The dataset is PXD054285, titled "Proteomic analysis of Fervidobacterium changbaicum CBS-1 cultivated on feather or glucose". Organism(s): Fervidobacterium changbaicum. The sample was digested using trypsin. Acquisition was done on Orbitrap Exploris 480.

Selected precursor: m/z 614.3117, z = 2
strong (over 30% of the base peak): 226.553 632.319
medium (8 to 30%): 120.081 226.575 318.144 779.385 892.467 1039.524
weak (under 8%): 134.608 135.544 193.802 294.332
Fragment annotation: 632.319 is y5, 120.081 is F immonium, 892.467 is y7, 318.144 is b3-H2O, 779.385 is y6, 1039.524 is y8
Proposed peptides:
#1 TSFLFPSWSR | probable, 90%
Elemental formula: C59H82N14O15 | Monoisotopic mass: 1226.6084 Da | Bond coverage: 4 of 9 | Protein: MetA-pathway of phenol degradation (CBS1_03560, A0ABX5QRA2) | Residues: 136-145 | Species: Fervidobacterium changbaicum | Measured neutral mass: 1226.609 Da | Residues the ladder does not order: T1-S2, P6-R10